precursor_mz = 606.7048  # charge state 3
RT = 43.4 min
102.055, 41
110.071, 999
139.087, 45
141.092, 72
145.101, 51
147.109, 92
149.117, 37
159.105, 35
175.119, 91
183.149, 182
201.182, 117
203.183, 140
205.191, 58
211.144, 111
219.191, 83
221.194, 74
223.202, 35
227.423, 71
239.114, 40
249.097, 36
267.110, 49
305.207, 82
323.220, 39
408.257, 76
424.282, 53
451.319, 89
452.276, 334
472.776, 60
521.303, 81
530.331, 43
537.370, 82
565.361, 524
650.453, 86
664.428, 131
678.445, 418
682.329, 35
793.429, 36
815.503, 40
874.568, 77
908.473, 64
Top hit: [iTRAQ8plex]-FLLHEPIVNK[iTRAQ8plex]
Probability: 99%
PTMs: an iTRAQ 8-plex tag on the N-terminus and an iTRAQ 8-plex tag on K10; Monoisotopic mass: 1817.1025 Da; Cleavages seen: 8 of 9; Source protein: Pescadillo homolog (PES1, A0A8C2SA03)
Fragment matches:
m/z 102.055: Imm-E
m/z 110.071: Imm-H
m/z 183.149: internal PI-28
m/z 211.144: internal PI
m/z 408.257: b_4(2+)
m/z 424.282: a_1
m/z 451.319: y_1
m/z 452.276: b_1
m/z 472.776: b_5(2+)
m/z 521.303: b_6(2+)
m/z 537.370: a_2
m/z 565.361: b_2
m/z 650.453: a_3
m/z 664.428: y_3
m/z 678.445: b_3
m/z 815.503: b_4
m/z 874.568: y_5

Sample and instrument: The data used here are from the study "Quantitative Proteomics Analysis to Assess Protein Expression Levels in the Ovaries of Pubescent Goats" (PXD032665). The sample was obtained from Capra hircus. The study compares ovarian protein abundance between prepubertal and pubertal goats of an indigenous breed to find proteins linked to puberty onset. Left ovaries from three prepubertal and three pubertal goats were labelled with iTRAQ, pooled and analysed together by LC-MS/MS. Proteins were proteolysed with trypsin. Measured on Q Exactive HF.